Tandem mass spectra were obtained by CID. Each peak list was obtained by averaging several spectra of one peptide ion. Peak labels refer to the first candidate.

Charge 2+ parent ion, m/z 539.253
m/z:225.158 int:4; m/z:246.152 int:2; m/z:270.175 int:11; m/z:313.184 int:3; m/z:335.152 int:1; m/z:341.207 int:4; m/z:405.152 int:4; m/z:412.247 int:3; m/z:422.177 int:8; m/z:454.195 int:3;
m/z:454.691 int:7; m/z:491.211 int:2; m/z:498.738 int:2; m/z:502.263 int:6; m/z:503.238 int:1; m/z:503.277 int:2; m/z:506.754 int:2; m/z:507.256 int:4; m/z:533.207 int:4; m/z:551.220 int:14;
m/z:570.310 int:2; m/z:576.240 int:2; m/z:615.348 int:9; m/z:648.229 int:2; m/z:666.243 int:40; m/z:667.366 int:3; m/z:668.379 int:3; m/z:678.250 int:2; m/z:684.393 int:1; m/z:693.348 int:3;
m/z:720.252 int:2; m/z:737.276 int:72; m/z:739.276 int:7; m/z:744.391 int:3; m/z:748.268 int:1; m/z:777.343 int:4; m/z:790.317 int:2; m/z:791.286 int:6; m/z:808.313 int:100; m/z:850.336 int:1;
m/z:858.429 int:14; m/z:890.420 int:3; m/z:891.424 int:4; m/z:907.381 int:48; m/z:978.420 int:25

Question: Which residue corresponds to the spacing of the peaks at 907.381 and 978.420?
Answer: The distance between the peaks is 71.039, which fits the residue mass of alanine (A), 71.037.

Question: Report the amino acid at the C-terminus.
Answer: R, that is, arginine.

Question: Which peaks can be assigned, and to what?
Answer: {"808.313": "y7", "737.276": "y6", "907.381": "y8", "666.243": "y5", "978.420": "y9", "551.220": "y4", "270.175": "b3", "422.177": "y3", "791.286": "y7-NH3", "405.152": "y3-NH3", "533.207": "y4-H2O", "412.247": "b5", "454.195": "y8^2", "313.184": "int AVAA", "720.252": "y6-NH3", "790.317": "y7-H2O", "648.229": "y5-H2O"}

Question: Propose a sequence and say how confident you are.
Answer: VAVAADESC(+57.02)R (prob. 99%)

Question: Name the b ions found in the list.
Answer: b3 and b5.

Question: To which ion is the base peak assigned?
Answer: The ion y7 gives the peak at m/z 808.313; it corresponds to the last 7 residues (AADESCR), charge 1+.